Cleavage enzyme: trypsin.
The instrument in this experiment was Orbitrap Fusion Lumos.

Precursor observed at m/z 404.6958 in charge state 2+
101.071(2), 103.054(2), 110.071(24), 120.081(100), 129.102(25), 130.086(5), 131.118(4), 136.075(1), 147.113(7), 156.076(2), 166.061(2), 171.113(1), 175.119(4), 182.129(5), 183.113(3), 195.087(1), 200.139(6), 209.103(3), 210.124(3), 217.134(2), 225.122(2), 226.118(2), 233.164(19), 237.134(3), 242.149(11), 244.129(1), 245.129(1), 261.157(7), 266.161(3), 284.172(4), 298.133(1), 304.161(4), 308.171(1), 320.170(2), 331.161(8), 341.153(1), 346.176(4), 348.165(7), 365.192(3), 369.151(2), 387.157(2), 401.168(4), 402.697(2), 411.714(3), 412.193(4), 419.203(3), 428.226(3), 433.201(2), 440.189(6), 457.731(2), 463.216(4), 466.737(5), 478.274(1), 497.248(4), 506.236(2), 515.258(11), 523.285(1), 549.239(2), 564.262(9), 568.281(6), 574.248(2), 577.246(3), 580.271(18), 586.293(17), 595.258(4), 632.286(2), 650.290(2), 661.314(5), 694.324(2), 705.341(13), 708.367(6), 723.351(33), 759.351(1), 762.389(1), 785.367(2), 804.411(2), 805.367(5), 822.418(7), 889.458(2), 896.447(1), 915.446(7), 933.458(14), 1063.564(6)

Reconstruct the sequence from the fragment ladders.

The precursor at m/z 404.6958 with charge 2+ has a neutral mass of 807.377 Da.

Take water plus a proton (19.018) as the start and read the y series from the C-terminus:
y1 147.113: +128.095 = K
y2 261.157: +114.044 = N
y4 463.216: +202.059 = a gap consistent with A + M, or D + S
y5 564.262: +101.046 = T
y6 661.314: +97.052 = P
MH+ minus the last y ion: 147.07 = F

In the b series, reading runs from the N-terminus and begins at a proton (1.007):
b2 245.129: +244.122 = a gap consistent with F + P, or L/I + M
b3 346.176: +101.047 = T

Putting the steps together: FPT<gap 202.059>NK. This is not a full sequence.

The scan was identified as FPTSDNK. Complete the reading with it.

202.059: SD, 202.059 by calculation
Calculated mass 807.376 Da; observed 807.377 Da.

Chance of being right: 99%
Peak labels: y1 +K = 147.11 | y2 +N = 261.16 | y4 +SD = 463.22 | y5 +T = 564.26 | y6 +P = 661.31 | y6++ = 331.16 | b2 +FP = 245.13 | b3 +T = 346.18 | y1-H2O = 129.10 | y1-NH3 = 130.09 | y2-NH3 = 244.13 | a2 = 217.13 | PTSD internal = 401.17 | imm. F = 120.08